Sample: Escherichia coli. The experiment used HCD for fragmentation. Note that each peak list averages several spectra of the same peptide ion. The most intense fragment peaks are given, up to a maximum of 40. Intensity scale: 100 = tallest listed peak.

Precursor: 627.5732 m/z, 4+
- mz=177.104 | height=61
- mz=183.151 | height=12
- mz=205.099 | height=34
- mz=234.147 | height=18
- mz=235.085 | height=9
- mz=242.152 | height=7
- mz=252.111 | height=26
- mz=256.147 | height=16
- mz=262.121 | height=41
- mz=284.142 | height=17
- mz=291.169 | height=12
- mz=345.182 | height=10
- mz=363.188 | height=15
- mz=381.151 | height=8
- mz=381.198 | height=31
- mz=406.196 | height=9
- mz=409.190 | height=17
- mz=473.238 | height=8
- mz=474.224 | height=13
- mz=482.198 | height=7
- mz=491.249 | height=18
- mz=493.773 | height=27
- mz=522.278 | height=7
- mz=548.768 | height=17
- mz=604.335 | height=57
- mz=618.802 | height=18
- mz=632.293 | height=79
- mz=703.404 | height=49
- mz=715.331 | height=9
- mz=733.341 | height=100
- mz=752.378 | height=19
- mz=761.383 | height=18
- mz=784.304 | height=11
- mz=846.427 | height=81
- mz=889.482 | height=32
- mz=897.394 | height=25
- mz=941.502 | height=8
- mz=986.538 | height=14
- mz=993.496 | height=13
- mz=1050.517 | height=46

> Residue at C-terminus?
K, lysine.

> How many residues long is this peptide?
Length: 23 residues.

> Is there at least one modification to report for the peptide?
Nope.

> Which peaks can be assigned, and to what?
{"y2 +SK": 234.147, "y3 +E": 363.188, "y4 +Q": 491.249, "y5 +L": 604.335, "y6 +V": 703.404, "y7 +W": 889.482, "y8 +P": 986.538, "y8²⁺": 493.773, "y9²⁺ +G": 522.278, "b2 +NH": 252.111, "b3 +E": 381.151, "b4 +T": 482.198, "b7 +MNG": 784.304, "b8 +I": 897.394, "b10²⁺ +KA": 548.768, "b15²⁺": 761.383, "y3-H2O": 345.182, "y4-H2O": 473.238, "y4-NH3": 474.224, "b2-NH3": 235.085, "b15-H2O²⁺": 752.378, "int(LQ)": 242.152, "int(PW-CO)": 256.147, "int(PW)": 284.142}

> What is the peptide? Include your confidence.
NHETMNGIKAPIGTGPWVLQESK
P(correct): 99%
Alternative assignments: n/a